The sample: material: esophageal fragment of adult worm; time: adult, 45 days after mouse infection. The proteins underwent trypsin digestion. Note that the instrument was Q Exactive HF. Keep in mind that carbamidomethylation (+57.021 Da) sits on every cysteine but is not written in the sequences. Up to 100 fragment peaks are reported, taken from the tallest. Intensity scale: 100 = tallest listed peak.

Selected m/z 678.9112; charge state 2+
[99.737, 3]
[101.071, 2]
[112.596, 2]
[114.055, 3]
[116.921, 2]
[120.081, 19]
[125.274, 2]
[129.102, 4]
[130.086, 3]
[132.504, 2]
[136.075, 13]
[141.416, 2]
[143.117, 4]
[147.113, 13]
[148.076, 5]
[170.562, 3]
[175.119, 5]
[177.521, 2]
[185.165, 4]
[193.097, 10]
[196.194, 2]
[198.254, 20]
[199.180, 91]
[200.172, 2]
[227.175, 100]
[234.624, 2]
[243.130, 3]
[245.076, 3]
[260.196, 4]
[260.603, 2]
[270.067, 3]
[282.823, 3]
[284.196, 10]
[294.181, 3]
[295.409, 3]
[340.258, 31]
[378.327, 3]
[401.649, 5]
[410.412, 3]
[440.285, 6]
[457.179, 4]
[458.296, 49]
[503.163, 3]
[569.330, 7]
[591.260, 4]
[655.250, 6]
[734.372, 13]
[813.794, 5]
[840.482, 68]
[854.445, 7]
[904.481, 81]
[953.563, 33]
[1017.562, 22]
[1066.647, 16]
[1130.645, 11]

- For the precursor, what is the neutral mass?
  1355.808 Da; that is (m/z − 1.00728) times 2.

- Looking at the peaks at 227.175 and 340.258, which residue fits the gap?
  The gap is 113.083, which matches leucine or isoleucine (L/I), residue mass 113.084.

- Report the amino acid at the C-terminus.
  Lysine [K].

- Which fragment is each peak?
  147.113 y1 +K
260.196 y2 +I
458.296 y4 +PT
734.372 y6 +M(ox)E
904.481 y8 +GL
1017.562 y9 +I
1130.645 y10 +L
227.175 b2 +LI
340.258 b3 +L
129.102 y1-H2O
130.086 y1-NH3
440.285 y4-H2O
569.330 y5-H2O
840.482 y8-CH4SO
953.563 y9-CH4SO
1066.647 y10-CH4SO
199.180 a2
284.196 LIG internal

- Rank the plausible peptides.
  LILIGLM(ox)EPTIK
Assignment confidence: almost certain